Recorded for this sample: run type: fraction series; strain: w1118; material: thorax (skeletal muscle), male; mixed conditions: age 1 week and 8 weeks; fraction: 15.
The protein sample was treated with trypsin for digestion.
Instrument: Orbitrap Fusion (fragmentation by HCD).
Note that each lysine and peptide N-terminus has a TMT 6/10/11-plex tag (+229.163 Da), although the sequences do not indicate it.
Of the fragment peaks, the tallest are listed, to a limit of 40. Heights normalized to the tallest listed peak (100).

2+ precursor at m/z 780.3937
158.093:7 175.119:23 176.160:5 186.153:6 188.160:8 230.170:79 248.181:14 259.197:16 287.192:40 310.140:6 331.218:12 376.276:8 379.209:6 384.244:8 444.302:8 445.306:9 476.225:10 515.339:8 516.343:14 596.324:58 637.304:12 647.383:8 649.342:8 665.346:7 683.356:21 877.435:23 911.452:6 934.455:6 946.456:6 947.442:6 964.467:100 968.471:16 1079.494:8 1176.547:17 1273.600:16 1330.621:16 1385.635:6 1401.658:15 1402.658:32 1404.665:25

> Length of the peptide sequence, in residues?
Number of residues: 13.

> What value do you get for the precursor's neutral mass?
1558.773 Da, calculated as (m/z − 1.00728) × 2.

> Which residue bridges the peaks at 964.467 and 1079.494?
The gap amounts to 115.027; the matching residue is aspartate (D) at residue mass 115.027.

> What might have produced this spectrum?
GPPDSPMGVNGFR - 0.99

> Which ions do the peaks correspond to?
964.467 y9, 230.170 whole tag, 596.324 b4, 287.192 b1, 877.435 y8, 175.119 y1, 683.356 b5, 1176.547 y11, 1273.600 y12, 968.471 b8, 259.197 a1, 637.304 y12(2+), 476.225 y4-NH3, 1079.494 y10, 649.342 y6, 384.244 b2, 158.093 y1-NH3, 665.346 b5-H2O, 911.452 b7, 947.442 y9-NH3, 310.140 int(PPD), 946.456 y9-H2O, 379.209 y3

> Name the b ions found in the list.
b1, b2, b4, b5, b7 and b8.